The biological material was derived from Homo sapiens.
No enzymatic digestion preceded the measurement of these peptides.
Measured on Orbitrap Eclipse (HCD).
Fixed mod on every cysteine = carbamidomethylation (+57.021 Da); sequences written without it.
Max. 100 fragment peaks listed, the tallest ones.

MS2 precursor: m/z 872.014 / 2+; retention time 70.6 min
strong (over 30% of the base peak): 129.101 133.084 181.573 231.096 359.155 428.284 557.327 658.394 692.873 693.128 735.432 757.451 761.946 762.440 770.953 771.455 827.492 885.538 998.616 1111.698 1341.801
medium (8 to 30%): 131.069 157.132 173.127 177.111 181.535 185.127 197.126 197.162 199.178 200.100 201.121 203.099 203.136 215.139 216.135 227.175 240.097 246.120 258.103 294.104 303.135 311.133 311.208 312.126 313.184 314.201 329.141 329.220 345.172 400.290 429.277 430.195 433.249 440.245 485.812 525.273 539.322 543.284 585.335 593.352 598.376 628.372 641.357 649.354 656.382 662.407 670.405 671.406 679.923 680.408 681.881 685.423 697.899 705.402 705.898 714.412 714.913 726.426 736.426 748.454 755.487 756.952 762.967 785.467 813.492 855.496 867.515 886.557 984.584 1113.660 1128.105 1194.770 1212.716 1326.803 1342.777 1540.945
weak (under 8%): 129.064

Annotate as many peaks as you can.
[(185.127, "y2-H2O"), (203.136, "y2"), (216.135, "b2"), (311.208, "b3-H2O"), (313.184, "int. QAL"), (329.220, "b3"), (359.155, "int. TEQ"), (400.290, "a4"), (428.284, "b4"), (430.195, "int. TEQA"), (539.322, "b5-H2O"), (557.327, "b5"), (585.335, "y11-NH3²⁺"), (598.376, "b11-NH3²⁺"), (662.407, "b12-H2O²⁺"), (671.406, "b12²⁺"), (685.423, "b6"), (726.426, "b13-H2O²⁺"), (735.432, "b13²⁺"), (761.946, "b14-H2O²⁺"), (762.440, "b14-NH3²⁺"), (770.953, "b14²⁺"), (771.455, "b14²⁺ 13C"), (827.492, "b15²⁺"), (867.515, "b8-H2O"), (885.538, "b8"), (998.616, "b9"), (1111.698, "b10"), (1341.801, "b12")]

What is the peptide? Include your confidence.
KSIVEKSILLTEQALA
ID confidence: secure